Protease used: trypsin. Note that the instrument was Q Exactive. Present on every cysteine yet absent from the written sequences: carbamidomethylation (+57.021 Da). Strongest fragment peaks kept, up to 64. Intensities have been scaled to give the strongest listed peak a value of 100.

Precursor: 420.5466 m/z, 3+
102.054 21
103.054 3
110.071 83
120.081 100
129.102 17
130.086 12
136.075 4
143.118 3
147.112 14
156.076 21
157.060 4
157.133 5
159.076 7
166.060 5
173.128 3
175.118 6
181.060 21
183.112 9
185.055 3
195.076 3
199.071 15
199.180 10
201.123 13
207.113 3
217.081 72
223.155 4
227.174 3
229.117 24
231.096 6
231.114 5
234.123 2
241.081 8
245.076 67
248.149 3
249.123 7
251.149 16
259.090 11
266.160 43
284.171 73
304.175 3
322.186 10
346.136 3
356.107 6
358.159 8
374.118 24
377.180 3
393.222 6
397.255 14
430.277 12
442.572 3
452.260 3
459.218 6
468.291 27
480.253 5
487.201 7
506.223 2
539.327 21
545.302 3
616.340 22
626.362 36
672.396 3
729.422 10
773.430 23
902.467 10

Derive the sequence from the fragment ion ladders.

The precursor has m/z 420.5466 and charge 3+, which gives a neutral mass of 1258.618 Da.

y series, read from the C-terminus, beginning at water plus a proton (19.018):
y1 147.112: +128.094 = K
y2 284.171: +137.059 = H
y3 397.255: +113.084 = L/I
y4 468.291: +71.036 = A
y5 539.327: +71.036 = A
y6 626.362: +87.035 = S
y7 773.430: +147.068 = F
y8 902.467: +129.037 = E
The last y ion falls 357.16 short of MH+, which corresponds to a gap, left open

Starting from a proton (1.007), the b series reads from the N-terminus:
b2 229.117: +228.110 = possibly D + L/I, or E + V, or M + P
b3 358.159: +129.042 = E
b4 487.201: +129.042 = E

Sequence with mass gaps: [228.110]EEFSAALHK. Each L may be isoleucine.

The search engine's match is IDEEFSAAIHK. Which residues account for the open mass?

- ID: calculated 228.111, observed 228.110
Its calculated mass is 1258.619 Da, and the precursor gives 1258.618.

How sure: 99%
Annotated peaks: 102.054 [imm E], 110.071 [imm H], 120.081 [imm F], 129.102 [y1-H2O], 130.086 [y1-NH3], 147.112 [y1], 159.076 [internal-SA], 201.123 [a2], 217.081 [internal-DE-CO], 223.155 [internal-IH-CO], 229.117 [b2], 231.096 [internal-EE-CO], 241.081 [internal-EE-H2O], 245.076 [internal-DE], 251.149 [internal-IH], 259.090 [internal-EE], 266.160 [y2-H2O], 284.171 [y2], 322.186 [internal-AIH], 356.107 [internal-DEE-H2O], 358.159 [b3], 374.118 [internal-DEE], 377.180 [internal-FSAA], 393.222 [internal-AAIH], 397.255 [y3], 468.291 [y4], 487.201 [b4], 539.327 [y5], 626.362 [y6], 773.430 [y7], 902.467 [y8]